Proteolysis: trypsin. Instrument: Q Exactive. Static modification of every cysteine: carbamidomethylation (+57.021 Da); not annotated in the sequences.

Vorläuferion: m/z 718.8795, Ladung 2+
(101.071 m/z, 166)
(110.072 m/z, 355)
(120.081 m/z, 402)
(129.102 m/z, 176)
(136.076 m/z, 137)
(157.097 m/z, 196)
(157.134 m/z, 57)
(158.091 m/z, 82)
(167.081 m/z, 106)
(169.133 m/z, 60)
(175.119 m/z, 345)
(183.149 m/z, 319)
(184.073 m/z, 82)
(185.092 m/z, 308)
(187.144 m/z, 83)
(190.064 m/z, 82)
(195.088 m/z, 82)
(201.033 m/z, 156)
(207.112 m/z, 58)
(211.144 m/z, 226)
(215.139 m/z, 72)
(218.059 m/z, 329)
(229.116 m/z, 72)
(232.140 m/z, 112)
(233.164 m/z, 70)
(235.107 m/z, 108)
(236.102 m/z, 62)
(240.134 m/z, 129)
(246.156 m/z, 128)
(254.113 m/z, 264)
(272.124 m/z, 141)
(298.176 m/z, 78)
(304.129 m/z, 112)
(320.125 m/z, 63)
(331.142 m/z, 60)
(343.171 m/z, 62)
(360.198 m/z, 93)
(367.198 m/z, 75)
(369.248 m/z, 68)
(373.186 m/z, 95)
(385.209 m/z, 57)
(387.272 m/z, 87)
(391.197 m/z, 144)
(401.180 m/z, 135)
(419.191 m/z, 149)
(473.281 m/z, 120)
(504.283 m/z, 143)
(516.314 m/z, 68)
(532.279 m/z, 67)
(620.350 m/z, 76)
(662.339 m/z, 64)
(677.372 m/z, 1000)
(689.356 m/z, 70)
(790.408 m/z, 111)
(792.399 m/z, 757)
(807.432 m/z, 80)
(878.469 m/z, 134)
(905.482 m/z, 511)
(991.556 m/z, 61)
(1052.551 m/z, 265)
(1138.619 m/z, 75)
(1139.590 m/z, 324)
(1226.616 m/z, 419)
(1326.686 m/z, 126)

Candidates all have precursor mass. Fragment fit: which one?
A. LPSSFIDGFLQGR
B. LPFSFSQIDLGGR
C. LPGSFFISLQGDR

Best fit: A

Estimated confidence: near certain, 99%
Interpreted peaks: {"y1": 175.119, "y2": 232.140, "y3": 360.198, "y4": 473.281, "y5": 620.350, "y6": 677.372, "y7": 792.399, "y8": 905.482, "y9": 1052.551, "y10": 1139.590, "y11": 1226.616, "y12^2+": 662.339, "b2": 211.144, "b3": 298.176, "b4": 385.209, "b5": 532.279, "y1-NH3": 158.091, "y3-NH3": 343.171, "b4-H2O": 367.198, "a2": 183.149, "a5": 504.283, "PS-CO internal": 157.097, "PS-H2O internal": 167.081, "PS internal": 185.092, "SF-CO internal": 207.112, "ID internal": 229.116, "SF internal": 235.107, "PSS-H2O internal": 254.113, "PSS internal": 272.124, "DGF internal": 320.125, "PSSF internal": 419.191, "immonium Q": 101.071, "immonium F": 120.081}